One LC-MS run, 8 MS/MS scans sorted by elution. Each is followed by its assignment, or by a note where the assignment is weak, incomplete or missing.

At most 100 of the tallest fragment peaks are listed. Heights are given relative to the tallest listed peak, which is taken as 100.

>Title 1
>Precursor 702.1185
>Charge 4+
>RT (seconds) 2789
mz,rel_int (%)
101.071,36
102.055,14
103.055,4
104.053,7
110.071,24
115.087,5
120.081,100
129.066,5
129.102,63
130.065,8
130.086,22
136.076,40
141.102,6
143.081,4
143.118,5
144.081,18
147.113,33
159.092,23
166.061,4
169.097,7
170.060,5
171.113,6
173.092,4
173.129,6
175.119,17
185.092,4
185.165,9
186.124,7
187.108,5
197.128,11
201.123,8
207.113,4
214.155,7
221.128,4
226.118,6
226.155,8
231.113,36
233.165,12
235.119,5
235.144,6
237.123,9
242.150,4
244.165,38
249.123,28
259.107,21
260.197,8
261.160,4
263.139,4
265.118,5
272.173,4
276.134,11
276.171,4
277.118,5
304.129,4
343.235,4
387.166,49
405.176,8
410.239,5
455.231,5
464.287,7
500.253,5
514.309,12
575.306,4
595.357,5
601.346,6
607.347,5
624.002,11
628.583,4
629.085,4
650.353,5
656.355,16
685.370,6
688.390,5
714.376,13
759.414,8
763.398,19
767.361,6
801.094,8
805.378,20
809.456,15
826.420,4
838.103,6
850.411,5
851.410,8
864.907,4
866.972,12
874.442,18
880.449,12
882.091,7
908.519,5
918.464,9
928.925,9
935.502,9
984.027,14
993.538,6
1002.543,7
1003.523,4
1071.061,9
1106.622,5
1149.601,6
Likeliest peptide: EFQLFSSPHGK[Carbamidomethyl]DLLFKDSAHGFLK 65% / anything else 35%
Annotation:
y1 147.113
y2 260.197
y4 464.287
y5 601.346
y5+++ 201.123
y7 759.414
y8 874.442
y9 1002.543
y10 1149.601
y10++ 575.306
y12++ 688.390
y15++ 866.972
y16++ 935.502
y16+++ 624.002
y17++ 984.027
y17+++ 656.355
y18+++ 685.370
y19++ 1071.061
y19+++ 714.376
y20+++ 763.398
y21+++ 801.094
b2 277.118
b3 405.176
y1-H2O 129.102
y1-NH3 130.086
b2-H2O 259.107
b3-H2O 387.166
b4-H2O 500.253
a1 102.055
a2 249.123
SP internal 185.092
QL-CO internal 214.155
LF-CO internal 233.165
PH internal 235.119
QL internal 242.150
LF internal 261.160
FQ internal 276.134
FK internal 276.171
immonium Q 101.071
immonium H 110.071
immonium F 120.081

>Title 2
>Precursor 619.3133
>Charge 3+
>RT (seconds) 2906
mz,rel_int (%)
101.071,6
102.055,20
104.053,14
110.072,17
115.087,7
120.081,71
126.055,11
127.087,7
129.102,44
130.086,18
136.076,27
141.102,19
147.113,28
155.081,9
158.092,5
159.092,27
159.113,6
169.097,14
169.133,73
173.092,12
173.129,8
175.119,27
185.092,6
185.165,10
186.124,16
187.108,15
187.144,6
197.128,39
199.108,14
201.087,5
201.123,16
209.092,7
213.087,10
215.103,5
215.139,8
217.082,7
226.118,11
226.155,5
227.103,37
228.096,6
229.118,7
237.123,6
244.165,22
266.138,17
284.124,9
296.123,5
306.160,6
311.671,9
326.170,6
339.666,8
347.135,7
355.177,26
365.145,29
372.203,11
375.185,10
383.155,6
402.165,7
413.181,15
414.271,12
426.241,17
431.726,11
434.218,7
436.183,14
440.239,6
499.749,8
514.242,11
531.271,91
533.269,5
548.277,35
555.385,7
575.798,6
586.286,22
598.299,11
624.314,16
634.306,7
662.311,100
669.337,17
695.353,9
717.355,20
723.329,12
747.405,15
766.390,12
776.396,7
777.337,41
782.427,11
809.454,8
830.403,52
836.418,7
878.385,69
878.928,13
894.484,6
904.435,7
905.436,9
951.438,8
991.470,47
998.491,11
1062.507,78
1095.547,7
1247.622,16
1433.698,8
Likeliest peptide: VPPEWK[Carbamidomethyl]ALTDMPQMR 90%
Annotation:
y1 175.119
y2 306.160
y3 434.218
y4 531.271
y4++ 266.138
y5 662.311
y6 777.337
y7 878.385
y8 991.470
y9 1062.507
y10 1247.622
y10++ 624.314
y11 1433.698
y11++ 717.355
y13++ 830.403
y14++ 878.928
y14+++ 586.286
b2 197.128
y1-NH3 158.092
y4-NH3 514.242
a2 169.133
LT-CO internal 187.144
PE-CO internal 199.108
PE-H2O internal 209.092
LT internal 215.139
TD internal 217.082
PQ internal 226.118
PE internal 227.103
WK[Carbamidomethyl] internal 372.203
PEW internal 413.181
PEWK[Carbamidomethyl] internal 598.299
PEWK[Carbamidomethyl]A internal 669.337
PPEWK[Carbamidomethyl] internal 695.353
PPEWK[Carbamidomethyl]A internal 766.390
immonium Q 101.071
immonium E 102.055
immonium M 104.053
immonium W 159.092

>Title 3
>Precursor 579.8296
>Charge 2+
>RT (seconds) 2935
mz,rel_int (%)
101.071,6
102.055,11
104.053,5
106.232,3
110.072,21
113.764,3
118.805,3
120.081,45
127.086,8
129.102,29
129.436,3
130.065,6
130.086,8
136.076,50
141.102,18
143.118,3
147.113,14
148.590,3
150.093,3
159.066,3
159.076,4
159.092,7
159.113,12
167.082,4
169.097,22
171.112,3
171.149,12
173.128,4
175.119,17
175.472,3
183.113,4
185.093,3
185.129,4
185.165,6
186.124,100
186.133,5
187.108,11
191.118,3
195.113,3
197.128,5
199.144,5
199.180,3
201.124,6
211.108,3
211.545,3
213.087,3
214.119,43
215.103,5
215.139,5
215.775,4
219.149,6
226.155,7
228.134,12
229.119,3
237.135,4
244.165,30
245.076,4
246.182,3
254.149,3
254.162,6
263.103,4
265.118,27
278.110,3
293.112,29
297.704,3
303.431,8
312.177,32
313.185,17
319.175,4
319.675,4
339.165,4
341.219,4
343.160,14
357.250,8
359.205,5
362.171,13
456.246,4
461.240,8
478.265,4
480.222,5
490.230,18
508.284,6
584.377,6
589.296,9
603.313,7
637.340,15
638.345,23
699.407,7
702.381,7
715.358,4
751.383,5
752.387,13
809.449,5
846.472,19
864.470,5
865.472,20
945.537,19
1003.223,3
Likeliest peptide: NVVFDVQIPK 99%
Annotation:
y1 147.113
y2 244.165
y3 357.250
y5 584.377
y6 699.407
y7 846.472
y8 945.537
b2 214.119
b3 313.185
y1-H2O 129.102
y1-NH3 130.086
y2-H2O 226.155
a2 186.124
VQI internal 341.219
DVQ internal 343.160
VFD internal 362.171
DVQI internal 456.246
VVFD internal 461.240
FDVQ internal 490.230
immonium Q 101.071
immonium F 120.081

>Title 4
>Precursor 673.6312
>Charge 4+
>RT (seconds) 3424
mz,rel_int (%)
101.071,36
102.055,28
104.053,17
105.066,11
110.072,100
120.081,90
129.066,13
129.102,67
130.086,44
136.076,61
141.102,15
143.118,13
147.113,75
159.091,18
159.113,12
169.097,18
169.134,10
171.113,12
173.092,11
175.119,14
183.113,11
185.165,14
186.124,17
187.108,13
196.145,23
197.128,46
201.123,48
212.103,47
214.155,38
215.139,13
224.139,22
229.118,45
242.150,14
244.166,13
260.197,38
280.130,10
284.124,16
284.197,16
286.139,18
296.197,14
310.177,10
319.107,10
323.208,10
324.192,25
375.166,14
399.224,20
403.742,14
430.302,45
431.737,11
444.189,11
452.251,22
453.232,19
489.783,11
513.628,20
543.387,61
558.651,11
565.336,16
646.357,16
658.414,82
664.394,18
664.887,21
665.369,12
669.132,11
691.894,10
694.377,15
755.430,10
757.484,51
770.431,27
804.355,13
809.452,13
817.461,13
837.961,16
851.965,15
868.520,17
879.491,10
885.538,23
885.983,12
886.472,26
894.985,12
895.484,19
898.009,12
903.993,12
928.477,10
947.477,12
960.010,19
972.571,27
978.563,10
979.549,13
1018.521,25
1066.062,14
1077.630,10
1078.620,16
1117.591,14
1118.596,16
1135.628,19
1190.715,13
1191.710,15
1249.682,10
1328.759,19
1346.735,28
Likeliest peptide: QLVEIEK[Carbamidomethyl]VVLHPNYSQVDIGLIK 75% / anything else 25%
Annotation:
y1 147.113
y2 260.197
y4 430.302
y5 543.387
y6 658.414
y7 757.484
y8 885.538
y9 972.571
y10 1135.628
y11 1249.682
y12 1346.735
y16++ 898.009
y21+++ 817.461
b2 242.150
b15++ 903.993
y1-H2O 129.102
y1-NH3 130.086
y8-NH3 868.520
b2-H2O 224.139
b3-H2O 323.208
b3-NH3 324.192
b4-H2O 452.251
b4-NH3 453.232
b5-H2O 565.336
b6-H2O 694.377
b7-H2O 879.491
b8-H2O 978.563
b8-NH3 979.549
b8-H2O++ 489.783
b9-H2O 1077.630
b9-NH3 1078.620
b10-H2O 1190.715
b10-NH3 1191.710
b11-NH3 1328.759
b11-H2O++ 664.394
b11-NH3++ 664.887
b13-NH3++ 770.431
b14-NH3++ 851.965
b15-H2O++ 894.985
b15-NH3++ 895.484
b18-H2O++ 1066.062
a1 101.071
a2 214.155
prec-H2O++++ 669.132
IG-CO internal 143.118
IG internal 171.113
VE-CO internal 201.123
PN internal 212.103
VE internal 229.118
IGL internal 284.197
DIG internal 286.139
PNY internal 375.166
DIGL internal 399.224
immonium E 102.055
immonium H 110.072
immonium Y 136.076

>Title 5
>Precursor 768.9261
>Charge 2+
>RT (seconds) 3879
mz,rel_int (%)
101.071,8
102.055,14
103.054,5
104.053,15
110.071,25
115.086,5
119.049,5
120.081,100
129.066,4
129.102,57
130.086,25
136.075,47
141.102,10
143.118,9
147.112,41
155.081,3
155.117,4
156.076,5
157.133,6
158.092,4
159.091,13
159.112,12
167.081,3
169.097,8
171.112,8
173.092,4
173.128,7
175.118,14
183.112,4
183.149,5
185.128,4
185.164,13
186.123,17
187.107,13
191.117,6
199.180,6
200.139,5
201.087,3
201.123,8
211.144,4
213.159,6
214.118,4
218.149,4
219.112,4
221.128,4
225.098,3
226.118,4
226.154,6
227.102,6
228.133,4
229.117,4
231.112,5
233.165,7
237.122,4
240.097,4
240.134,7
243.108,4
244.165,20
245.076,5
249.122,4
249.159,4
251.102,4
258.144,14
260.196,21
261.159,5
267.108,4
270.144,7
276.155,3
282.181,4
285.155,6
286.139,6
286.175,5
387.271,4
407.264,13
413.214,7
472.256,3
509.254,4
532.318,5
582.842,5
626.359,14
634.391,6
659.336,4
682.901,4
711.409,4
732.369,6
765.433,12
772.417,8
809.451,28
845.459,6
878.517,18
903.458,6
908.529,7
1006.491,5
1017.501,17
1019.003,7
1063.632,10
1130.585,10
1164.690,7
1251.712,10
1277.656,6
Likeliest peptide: NGISTK[Carboxymethyl]LMNIFLK 70% / anything else 30%
Annotation:
y1 147.112
y2 260.196
y3 407.264
y5 634.391
y6 765.433
y7 878.517
b3 285.155
b6 659.336
b7 772.417
b8 903.458
b9 1017.501
b9++ 509.254
b10 1130.585
b11 1277.656
y1-H2O 129.102
y1-NH3 130.086
GIS-H2O internal 240.134
GIS internal 258.144
LMNI internal 472.256
immonium M 104.053
immonium F 120.081

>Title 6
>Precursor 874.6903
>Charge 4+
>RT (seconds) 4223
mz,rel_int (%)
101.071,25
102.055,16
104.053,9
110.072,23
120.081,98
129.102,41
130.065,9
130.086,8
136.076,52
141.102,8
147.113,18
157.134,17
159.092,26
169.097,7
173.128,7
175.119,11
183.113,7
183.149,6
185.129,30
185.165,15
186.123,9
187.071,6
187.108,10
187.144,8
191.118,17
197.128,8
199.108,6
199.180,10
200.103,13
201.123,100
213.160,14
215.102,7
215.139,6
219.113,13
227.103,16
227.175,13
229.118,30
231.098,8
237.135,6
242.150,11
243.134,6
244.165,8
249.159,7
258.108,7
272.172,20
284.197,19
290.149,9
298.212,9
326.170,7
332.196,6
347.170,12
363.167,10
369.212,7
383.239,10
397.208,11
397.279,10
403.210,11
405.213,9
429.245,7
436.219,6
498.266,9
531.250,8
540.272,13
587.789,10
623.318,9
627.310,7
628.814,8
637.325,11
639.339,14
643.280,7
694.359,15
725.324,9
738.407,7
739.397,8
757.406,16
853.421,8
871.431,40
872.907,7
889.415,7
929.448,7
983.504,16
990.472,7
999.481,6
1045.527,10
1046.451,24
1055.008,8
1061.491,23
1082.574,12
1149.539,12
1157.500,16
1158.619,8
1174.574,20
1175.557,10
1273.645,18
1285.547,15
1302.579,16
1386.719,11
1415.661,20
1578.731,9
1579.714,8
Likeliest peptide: VEK[Carbamidomethyl]ELTPEVLQEWLDELEEMM[Oxidation]LVVHMPR 20% / VEK[Carbamidomethyl]ELTPEVLQEWLDELEEM[Oxidation]MLVVHMPR 20% / anything else 60%
Annotation (top candidate):
y1 175.119
y2 272.172
y3 403.210
y4 540.272
y5 639.339
y6 738.407
y14++ 872.907
y15++ 929.448
b2 229.118
b6 757.406
b8 983.504
b9 1082.574
b3-NH3 397.208
b3-NH3++ 199.108
b6-H2O 739.397
a2 201.123
PEV internal 326.170
immonium Q 101.071
immonium E 102.055
immonium M 104.053
immonium H 110.072
immonium W 159.092

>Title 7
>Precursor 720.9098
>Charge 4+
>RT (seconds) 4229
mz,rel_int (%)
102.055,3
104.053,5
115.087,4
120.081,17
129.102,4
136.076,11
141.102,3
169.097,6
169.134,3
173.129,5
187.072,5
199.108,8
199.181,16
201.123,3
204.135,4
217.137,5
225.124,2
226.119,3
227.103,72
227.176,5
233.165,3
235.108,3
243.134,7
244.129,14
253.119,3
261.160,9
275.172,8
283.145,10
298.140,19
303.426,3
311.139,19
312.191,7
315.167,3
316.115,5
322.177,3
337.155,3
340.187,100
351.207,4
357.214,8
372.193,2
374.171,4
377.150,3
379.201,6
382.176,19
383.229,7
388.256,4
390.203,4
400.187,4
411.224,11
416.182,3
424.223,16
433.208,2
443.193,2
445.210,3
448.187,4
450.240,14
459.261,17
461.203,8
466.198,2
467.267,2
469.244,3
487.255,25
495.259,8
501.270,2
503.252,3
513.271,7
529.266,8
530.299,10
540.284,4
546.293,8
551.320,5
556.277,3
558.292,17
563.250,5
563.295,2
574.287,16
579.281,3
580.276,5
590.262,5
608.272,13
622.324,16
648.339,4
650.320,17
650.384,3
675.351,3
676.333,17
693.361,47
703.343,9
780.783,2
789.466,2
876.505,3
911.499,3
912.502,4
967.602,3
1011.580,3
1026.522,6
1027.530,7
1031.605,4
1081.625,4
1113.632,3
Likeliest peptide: no peptide assigned

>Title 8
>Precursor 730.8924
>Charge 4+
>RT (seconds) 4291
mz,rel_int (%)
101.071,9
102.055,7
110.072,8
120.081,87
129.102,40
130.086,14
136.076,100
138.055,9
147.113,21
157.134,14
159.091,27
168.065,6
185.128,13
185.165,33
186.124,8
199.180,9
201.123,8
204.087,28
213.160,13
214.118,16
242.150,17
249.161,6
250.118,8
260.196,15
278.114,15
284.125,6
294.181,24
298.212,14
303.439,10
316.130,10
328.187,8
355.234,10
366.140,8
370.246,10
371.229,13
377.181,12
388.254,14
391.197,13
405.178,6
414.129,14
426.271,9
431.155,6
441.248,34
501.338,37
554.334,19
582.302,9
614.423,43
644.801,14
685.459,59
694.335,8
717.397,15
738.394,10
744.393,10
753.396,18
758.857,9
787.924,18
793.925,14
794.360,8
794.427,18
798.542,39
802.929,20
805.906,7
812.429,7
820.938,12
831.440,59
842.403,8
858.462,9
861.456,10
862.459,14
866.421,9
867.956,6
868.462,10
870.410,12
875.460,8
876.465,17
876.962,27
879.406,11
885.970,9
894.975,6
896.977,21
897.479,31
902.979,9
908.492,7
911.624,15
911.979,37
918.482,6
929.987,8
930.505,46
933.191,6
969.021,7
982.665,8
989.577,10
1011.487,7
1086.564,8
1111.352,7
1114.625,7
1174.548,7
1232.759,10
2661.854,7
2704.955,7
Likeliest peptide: WEDPGK[Carbamidomethyl]QLYNVEATSYALLALLQLK 70% / anything else 30%
Annotation:
y1 147.113
y2 260.196
y3 388.254
y4 501.338
y5 614.423
y6 685.459
y7 798.542
y8 911.624
y9 982.665
y11 1232.759
b2 316.130
b3 431.155
b8 1011.487
b9 1174.548
b10++ 644.801
b11++ 694.335
b12++ 758.857
y1-H2O 129.102
y1-NH3 130.086
y3-H2O 370.246
y3-NH3 371.229
b15-H2O++ 879.406
ALL internal 298.212
LLQ internal 355.234
YNV internal 377.181
LYN internal 391.197
ALLQ internal 426.271
immonium Q 101.071
immonium E 102.055
immonium Y 136.076
immonium W 159.091

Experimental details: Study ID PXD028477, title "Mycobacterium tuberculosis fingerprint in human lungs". The study's record names Homo sapiens and Mycobacterium tuberculosis H37Rv. Conditions of this sample: material: exhaled breath condensate; extract: total protein, trypsin digest. Proteolysis: trypsin. Spectra from Q Exactive HF-X.